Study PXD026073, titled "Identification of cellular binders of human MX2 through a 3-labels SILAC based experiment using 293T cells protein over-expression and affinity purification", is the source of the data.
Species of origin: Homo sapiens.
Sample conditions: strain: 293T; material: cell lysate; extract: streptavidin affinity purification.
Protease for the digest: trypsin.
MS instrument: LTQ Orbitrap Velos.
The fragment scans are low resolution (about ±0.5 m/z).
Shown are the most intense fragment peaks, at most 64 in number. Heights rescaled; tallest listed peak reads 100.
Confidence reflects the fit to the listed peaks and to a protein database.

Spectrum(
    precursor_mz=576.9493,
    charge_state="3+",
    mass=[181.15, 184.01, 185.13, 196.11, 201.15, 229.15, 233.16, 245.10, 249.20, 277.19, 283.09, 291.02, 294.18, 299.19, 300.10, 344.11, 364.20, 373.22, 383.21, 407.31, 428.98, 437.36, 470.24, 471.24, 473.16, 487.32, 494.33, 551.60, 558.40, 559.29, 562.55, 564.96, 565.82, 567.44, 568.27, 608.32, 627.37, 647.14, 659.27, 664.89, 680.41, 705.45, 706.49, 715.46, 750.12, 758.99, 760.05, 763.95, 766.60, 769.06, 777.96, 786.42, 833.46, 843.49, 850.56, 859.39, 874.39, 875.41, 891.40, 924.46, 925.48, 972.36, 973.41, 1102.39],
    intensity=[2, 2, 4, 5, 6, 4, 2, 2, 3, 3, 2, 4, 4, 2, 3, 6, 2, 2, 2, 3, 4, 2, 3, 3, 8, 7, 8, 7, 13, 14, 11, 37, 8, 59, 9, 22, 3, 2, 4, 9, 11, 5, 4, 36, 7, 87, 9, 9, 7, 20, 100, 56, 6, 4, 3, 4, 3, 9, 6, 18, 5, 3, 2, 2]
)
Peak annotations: {"y(4)": 470.24, "y(7) +NFQ": 859.39, "y(8) 2+ +N": 487.32, "y(9) +E": 1102.39, "y(10) 2+ +I": 608.32, "y(11) 2+ +I": 664.89, "y(12) 2+ +T": 715.46, "y(13) 2+ +S": 758.99, "b(2) +[Delta:H(2)C(2)]-WS": 300.10, "b(5) +TII": 627.37, "a(1)": 185.13}
Putative IDs:
- [Delta:H(2)C(2)]-WSTIIENNFQEGHK 0.75
Neutral mass: 1727.826 Da